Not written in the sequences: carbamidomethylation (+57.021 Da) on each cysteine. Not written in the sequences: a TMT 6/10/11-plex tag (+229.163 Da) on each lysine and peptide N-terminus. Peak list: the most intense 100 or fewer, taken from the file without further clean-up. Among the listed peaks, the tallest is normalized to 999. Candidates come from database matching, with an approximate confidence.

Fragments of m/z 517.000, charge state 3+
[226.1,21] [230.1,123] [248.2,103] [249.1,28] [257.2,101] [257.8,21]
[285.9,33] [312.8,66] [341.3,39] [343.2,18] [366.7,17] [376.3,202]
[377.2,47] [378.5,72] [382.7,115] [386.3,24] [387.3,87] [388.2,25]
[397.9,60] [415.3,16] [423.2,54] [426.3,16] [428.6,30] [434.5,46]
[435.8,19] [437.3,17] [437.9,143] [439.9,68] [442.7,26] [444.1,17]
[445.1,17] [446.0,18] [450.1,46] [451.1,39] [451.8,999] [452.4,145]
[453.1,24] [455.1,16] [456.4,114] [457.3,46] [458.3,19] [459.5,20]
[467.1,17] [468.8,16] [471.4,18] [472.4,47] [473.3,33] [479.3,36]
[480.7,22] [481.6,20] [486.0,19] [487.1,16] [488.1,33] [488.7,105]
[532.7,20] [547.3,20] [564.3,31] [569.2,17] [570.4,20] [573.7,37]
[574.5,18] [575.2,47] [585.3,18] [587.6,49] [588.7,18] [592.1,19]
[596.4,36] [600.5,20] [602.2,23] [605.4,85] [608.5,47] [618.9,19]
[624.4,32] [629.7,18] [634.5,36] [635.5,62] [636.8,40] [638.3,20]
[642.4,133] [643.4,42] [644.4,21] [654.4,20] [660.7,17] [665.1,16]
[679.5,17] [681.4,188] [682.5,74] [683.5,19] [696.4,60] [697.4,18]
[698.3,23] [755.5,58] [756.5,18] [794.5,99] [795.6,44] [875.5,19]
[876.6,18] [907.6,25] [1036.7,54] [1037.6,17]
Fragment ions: 376.3 -> y1+ +K; 257.2 -> y2++ +H; 642.4 -> y3+ +E; 755.5 -> y4+ +L; 547.3 -> y7++ +PQI; 456.4 -> b2+ +LL; 681.4 -> b4+ +PQ; 341.3 -> b4++; 794.5 -> b5+ +I; 907.6 -> b6+ +L; 1036.7 -> b7+ +E; 624.4 -> y3-H2O+; 377.2 -> y1+ M+1; 457.3 -> b2+ M+1; 643.4 -> y3+ M+1; 682.5 -> b4+ M+1; 756.5 -> y4+ M+1; 795.6 -> b5+ M+1; 1037.6 -> b7+ M+1
Proposed peptide: LLPQILEHK
Estimated probability: 0.99
Other possibilities: none in contention
Molecular formula: C67[13C]8H127N15[15N]2O17
Theoretical neutral mass: 1547.9805 Da
Share of listed intensity explained: 26%
Bond coverage: 6 of 8
Source protein: DNA-directed RNA polymerase subunit beta (PECAL_1P15100, A0A8J2SCH3)
Protein positions: 610-618
Organism: Pelagomonas calceolata
Precursor neutral mass: 1547.978 Da

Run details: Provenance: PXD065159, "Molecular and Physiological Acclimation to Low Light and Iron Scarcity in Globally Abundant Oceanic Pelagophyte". The sample comes from Pelagomonas calceolata. Experimental condition: strain: CCMP1756; material: cells; medium: Aquil synthetic seawater; mixed conditions: iron replete, deplete and resupply at high and low light, day and night, plus pooled reference; fraction: 9. Proteins were subjected to digestion with trypsin. The instrument was LTQ Orbitrap Velos, and the fragmentation method was CID. Fragment masses are of low resolution, good to about 0.5 m/z.